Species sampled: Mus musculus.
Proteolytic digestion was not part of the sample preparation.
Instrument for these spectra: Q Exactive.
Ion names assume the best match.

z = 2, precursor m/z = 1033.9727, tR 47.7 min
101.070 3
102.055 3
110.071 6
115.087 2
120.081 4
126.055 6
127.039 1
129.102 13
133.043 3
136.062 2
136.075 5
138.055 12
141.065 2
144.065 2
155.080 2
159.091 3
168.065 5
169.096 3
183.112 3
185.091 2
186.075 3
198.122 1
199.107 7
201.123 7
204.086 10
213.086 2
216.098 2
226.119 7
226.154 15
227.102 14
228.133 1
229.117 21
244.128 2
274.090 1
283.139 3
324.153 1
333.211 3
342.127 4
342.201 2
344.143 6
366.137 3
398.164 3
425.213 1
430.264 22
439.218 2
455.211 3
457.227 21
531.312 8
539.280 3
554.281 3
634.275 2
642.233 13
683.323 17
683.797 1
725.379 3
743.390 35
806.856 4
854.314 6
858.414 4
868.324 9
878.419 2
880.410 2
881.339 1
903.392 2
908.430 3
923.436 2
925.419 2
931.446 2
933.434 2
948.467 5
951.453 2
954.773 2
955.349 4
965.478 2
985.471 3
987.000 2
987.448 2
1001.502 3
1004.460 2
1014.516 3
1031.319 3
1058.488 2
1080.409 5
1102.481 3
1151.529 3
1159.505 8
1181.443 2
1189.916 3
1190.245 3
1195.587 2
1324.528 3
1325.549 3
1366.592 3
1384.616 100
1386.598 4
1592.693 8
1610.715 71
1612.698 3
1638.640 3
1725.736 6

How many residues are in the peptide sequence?
Number of residues: 19.

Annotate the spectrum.
y3 333.211, y4 430.264, y5 531.312, y7 743.390, y8 858.414, y9 987.448, y10 1102.481, y11 1159.505, y13 1384.616, y15 1610.715, y16 1725.736, b2 229.117, b3 342.201, b4 457.227, b5 554.281, b6 683.323, b8 908.430, y7-H2O 725.379, y13-H2O 1366.592, y15-H2O 1592.693, b4-H2O 439.218, a2 201.123, int. DP-CO 185.091, int. PQ-CO 198.122, int. TP 199.107, int. DP 213.086, int. PQ 226.119, int. PK 226.154, int. PE 227.102, int. PQG 283.139, int. PEP 324.153, int. DPE 342.127, int. DLD 344.143, int. PQGD 398.164, int. LDPE 455.211, int. PDTPK 539.280, int. PQGDED 642.233, immonium Q 101.070, immonium E 102.055

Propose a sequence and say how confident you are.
{"LDLDPEPQGDEDPDTPKSV": "99%"}

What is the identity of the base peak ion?
For m/z 1384.616, the assignment is y13: the last 13 residues (PQGDEDPDTPKSV), charge 1+.

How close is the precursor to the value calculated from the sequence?
The m/z should be 1033.9737 in theory, so the error is -0.9 ppm.

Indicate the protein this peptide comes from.
Cathelicidin antimicrobial peptide (Camp, P51437), residues 56 to 74 (other genes whose proteins hold it: 1).

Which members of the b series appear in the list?
b2, b3, b4, b5, b6 and b8.